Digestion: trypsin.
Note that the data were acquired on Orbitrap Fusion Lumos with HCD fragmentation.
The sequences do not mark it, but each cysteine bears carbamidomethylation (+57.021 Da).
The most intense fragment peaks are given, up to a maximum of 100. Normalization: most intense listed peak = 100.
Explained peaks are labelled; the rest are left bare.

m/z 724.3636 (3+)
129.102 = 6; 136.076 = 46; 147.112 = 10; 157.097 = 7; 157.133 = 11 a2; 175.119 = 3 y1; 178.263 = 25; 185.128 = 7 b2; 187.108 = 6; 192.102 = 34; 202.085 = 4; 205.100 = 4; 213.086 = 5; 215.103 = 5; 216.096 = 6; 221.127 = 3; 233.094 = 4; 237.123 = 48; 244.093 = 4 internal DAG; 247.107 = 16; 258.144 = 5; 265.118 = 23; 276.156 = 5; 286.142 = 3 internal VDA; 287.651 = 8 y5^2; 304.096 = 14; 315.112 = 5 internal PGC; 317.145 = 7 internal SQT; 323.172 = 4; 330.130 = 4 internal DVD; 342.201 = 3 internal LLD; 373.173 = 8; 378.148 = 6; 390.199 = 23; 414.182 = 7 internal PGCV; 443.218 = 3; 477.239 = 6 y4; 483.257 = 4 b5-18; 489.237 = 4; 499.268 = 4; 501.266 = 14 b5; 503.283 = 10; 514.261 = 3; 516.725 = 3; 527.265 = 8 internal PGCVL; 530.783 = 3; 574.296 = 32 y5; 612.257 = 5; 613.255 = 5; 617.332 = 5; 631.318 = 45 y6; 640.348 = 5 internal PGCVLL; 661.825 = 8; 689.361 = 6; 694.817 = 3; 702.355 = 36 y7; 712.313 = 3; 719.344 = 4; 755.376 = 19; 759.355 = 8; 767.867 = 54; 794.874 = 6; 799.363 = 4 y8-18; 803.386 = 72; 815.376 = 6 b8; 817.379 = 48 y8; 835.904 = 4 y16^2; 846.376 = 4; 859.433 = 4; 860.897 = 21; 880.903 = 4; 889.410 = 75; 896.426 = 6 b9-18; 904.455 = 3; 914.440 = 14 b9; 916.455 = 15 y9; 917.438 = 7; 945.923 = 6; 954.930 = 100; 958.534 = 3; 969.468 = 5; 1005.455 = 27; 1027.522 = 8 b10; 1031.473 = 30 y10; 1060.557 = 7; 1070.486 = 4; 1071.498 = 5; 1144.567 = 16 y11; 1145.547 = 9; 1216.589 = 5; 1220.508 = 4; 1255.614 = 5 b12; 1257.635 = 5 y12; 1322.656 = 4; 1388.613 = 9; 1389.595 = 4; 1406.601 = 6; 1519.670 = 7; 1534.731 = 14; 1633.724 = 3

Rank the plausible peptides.
AISQTPGCVLLDVDAGPSTNR
Confidence: 0.99
Probably co-isolated: YTMGDAPDFDRSQWLNEK/3 at m/z 724.99, with 147.112: y1, 265.118: b2, 276.156: y2, 390.199: y3, 503.283: y4, 689.361: y5, 904.455: y7, 1060.557: y8, 1322.656: y10, 1534.731: y12